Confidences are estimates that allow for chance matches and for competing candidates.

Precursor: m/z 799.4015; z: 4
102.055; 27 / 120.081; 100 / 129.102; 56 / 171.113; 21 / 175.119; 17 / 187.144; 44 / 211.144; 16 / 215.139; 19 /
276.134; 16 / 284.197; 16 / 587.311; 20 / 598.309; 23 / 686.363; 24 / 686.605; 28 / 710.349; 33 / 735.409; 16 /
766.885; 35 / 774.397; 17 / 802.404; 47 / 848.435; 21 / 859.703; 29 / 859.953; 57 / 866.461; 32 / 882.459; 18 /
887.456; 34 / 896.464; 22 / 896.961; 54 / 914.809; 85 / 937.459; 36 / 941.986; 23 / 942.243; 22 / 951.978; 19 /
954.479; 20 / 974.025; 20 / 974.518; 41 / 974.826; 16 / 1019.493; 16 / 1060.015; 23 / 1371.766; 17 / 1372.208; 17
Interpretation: AWKMFLAEVSEEGLALMDDQTAREAARR, probability 90%
Mods: none | Chemical formula: C137H220N40O44S2 | Error: +3.8 ppm | Intensity explained: 30% | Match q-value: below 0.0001 | From protein: Uncharacterized protein (Amuc_1129, B2UR70) | Residues the ladder does not order: A1-V9, S10-E11, G13-L14, M17-D18, D19-R27
Matched peaks: 175.119 -> y(1), 587.311 -> y(10)^2, 710.349 -> y(12)^2, 766.885 -> y(13)^2, 802.404 -> y(14)^2, 887.456 -> y(16)^2, 951.978 -> y(17)^2, 1060.015 -> y(19)^2, 102.055 -> immonium E, 120.081 -> immonium F

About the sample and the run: Organism of origin: Akkermansia muciniphila ATCC BAA-835. Sample conditions: strain: MucT (ATCC BAA-835); material: cells; medium: basal medium; treatment: vehicle control; time: 12 h. Protease used: trypsin. Fragmentation: HCD; instrument: Orbitrap Exploris 480.